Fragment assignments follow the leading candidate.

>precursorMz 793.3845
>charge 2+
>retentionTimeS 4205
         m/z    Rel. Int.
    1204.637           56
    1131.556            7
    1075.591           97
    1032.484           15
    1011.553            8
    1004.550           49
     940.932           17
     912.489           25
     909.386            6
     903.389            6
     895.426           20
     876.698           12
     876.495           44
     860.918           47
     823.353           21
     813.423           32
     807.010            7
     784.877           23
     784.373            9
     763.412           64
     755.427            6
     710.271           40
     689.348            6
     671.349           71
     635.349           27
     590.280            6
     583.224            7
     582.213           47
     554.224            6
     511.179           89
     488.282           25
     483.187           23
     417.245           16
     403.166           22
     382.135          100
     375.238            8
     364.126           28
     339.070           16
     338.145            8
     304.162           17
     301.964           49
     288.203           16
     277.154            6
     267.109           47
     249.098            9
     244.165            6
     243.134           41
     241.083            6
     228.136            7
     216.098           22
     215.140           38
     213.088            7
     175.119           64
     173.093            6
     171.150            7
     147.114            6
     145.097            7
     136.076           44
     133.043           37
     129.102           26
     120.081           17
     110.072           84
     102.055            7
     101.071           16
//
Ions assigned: y1 175.119 | y2 304.162 | y3 417.245 | y4 488.282 | y5 635.349 | y6 763.412 | y7 876.495 | y8 1004.550 | y9 1075.591 | y10 1204.637 | y11^2+ 671.349 | b3 382.135 | b4 511.179 | b5 582.213 | b6 710.271 | b7 823.353 | b3-H2O 364.126 | a4 483.187 | a5 554.224 | precursor-H2O^2+ 784.373 | precursor-NH3^2+ 784.877 | int LE-CO 215.140 | int LE 243.134 | int EH-H2O 249.098 | int EH 267.109 | int HEA 338.145 | Imm-Q 101.071 | Imm-E 102.055 | Imm-H 110.072 | Imm-F 120.081
Potential peptides:
* DEHEAQIQFALER (99%)
Modified residues: none
Calculated monoisotopic mass: 1584.7532 Da
Precursor error: +0.8 ppm
Intensity explained: 69%
Observed mass: 1584.754 Da

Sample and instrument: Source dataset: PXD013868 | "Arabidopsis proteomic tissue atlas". Organism: Arabidopsis thaliana. Sample conditions: strain: Columbia-0; genotype: wild type. Peptides were produced with trypsin as the protease. Fragmentation was carried out by HCD, with Q Exactive HF as the instrument.